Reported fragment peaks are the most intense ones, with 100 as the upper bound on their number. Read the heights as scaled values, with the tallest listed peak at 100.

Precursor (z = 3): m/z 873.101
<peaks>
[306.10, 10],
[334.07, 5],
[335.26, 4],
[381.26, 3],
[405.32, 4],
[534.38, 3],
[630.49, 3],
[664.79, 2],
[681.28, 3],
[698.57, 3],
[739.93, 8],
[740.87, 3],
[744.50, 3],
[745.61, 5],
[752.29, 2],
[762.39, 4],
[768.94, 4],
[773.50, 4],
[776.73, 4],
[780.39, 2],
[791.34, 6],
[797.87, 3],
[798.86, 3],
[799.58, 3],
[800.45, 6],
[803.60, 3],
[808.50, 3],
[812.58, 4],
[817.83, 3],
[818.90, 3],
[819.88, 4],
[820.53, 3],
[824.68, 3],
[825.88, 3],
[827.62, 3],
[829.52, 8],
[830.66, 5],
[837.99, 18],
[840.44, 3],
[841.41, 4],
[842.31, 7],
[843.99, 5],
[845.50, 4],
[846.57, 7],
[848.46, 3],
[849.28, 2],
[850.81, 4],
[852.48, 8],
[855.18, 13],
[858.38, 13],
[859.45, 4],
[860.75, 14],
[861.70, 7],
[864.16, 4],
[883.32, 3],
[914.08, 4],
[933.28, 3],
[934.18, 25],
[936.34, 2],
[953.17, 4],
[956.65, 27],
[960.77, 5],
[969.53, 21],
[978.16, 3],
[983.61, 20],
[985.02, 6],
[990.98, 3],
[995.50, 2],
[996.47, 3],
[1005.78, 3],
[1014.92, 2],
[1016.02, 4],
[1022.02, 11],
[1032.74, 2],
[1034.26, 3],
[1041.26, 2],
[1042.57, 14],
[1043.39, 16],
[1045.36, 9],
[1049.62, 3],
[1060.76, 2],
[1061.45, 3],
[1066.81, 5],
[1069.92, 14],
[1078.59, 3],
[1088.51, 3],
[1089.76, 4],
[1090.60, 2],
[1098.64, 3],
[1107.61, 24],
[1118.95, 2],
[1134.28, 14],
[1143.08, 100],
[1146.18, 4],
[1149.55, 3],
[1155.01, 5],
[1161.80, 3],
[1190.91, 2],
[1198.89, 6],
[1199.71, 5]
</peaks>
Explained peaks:
y3 +AYK: 381.26
y19++: 1042.57
b3 +(+57.02)-YLA: 405.32
b4 +E: 534.38
b5 +F: 681.28
b6 +A: 752.29
b19++: 1069.92
a2: 306.10
Leading candidate: (+57.02)-YLAEFATGNDRKEAAENSLVAYK (85%)
Calculated monoisotopic mass: 2616.2820 Da
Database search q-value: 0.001
Organism: Mus musculus
Residues the ladder does not order: Y1-A3, T7-L19, A21-K23

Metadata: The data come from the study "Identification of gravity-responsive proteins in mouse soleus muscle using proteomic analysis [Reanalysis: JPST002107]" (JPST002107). Derived from Mus musculus. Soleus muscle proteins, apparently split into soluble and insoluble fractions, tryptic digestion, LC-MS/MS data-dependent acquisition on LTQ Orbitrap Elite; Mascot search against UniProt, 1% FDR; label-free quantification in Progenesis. Experimental condition: strain: C57BL/6J; material: soleus muscle; treatment: hypergravity. Enzyme: trypsin. Instrument | LTQ Orbitrap Elite. Fragment tolerance: 0.5 m/z.